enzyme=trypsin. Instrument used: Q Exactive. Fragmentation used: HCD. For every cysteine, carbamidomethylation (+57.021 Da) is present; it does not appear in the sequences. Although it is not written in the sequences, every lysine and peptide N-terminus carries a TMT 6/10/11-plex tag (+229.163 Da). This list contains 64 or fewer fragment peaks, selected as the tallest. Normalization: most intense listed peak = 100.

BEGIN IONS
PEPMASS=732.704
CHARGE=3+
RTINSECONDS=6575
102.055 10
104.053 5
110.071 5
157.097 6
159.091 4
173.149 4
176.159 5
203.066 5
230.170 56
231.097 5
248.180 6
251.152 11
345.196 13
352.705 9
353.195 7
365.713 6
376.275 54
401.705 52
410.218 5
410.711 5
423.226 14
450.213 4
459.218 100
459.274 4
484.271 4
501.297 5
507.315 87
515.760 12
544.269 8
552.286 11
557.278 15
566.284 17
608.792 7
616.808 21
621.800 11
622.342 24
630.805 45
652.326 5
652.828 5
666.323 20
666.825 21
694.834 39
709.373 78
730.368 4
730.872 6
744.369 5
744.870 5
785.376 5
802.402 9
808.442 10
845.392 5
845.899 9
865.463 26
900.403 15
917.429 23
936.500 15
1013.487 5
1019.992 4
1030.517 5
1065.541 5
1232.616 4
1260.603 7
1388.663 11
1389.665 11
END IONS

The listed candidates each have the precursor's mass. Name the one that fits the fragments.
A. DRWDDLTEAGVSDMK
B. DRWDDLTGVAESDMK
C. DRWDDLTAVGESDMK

A, i.e. DRWDDLTEAGVSDMK. The number of matched b and y ions is 25 for A, 17 for B and 17 for C.

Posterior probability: 0.99
Matched peaks: immonium E at 102.055, immonium M at 104.053, internal GV at 157.097, immonium W at 159.091, internal SD at 203.066, whole tag at 230.170, internal TE at 231.097, b2++ at 251.152, b1 at 345.196, y1 at 376.275, b4++ at 401.705, b5-H2O++ at 450.213, b5++ at 459.218, b2-NH3 at 484.271, b2 at 501.297, y2 at 507.315, b6++ at 515.760, b7-H2O++ at 557.278, b7++ at 566.284, b8-H2O++ at 621.800, y3 at 622.342, b8++ at 630.805, b9++ at 666.323, b9++ 13C at 666.825, b10++ at 694.834, y4 at 709.373, b11++ at 744.369, b11++ 13C at 744.870, b4-NH3 at 785.376, b4 at 802.402, y5 at 808.442, b13++ at 845.392, b13++ 13C at 845.899, y6 at 865.463, b5-NH3 at 900.403, b5 at 917.429, y7 at 936.500, b6-NH3 at 1013.487, b6 at 1030.517, y8 at 1065.541, a8 at 1232.616, b8 at 1260.603, b10 at 1388.663, b10 13C at 1389.665